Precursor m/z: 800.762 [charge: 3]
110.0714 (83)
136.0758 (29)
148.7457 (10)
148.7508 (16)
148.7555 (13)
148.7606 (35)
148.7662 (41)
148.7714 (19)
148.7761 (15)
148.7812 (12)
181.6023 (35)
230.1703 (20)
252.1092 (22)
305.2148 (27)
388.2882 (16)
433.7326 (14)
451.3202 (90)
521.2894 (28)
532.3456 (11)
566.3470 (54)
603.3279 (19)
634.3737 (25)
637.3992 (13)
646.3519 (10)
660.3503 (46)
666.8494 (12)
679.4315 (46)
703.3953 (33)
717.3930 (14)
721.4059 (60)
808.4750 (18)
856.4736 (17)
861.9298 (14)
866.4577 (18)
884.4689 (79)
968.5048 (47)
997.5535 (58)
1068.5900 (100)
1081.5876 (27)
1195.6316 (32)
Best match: (+304.21)-SELSYLAHNLC(+57.02)EIDK(+304.21) - confident
Modifications: a TMTpro tag on the N-terminus, carbamidomethylation on C11 and a TMTpro tag on K15
Calculated mass: 2399.2652 Da
Backbone bonds with an ion: 13 of 14
Protein: Cell division cycle protein 23 homolog (Cdc23, Q8BGZ4)
Neutral mass: 2399.264 Da
Residues the ladder does not order: S1-E2
Fragment assignments: {"imm. H": 110.07, "imm. Y": 136.08, "internal HN": 252.11, "tag ion": 305.21, "y1": 451.32, "b2": 521.29, "y2": 566.35, "b8^2": 603.33, "b3": 634.37, "b9^2": 660.35, "y8^2": 666.85, "y3": 679.43, "b4-H2O": 703.40, "b4": 721.41, "y4": 808.48, "a5": 856.47, "b5-H2O": 866.46, "b5": 884.47, "y5": 968.50, "b6": 997.55, "b7": 1068.59, "y6": 1081.59, "y7": 1195.63}

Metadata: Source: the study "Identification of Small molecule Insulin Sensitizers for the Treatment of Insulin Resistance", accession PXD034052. The sample is from Mus musculus. The study develops a luminescence-based high-throughput assay for GLUT4 translocation and identifies a small-molecule insulin sensitizer that acts through Unc119 proteins, independently of PPAR. Proteomics samples were TMTpro 16-plex labelled, pooled and fractionated, so each run holds a mix of conditions. Recorded for this sample: multiplex: pooled TMTpro-16plex channels of mixed experimental conditions. Cleavage enzyme: trypsin. Precursors were fragmented using HCD; instrument: Orbitrap Eclipse.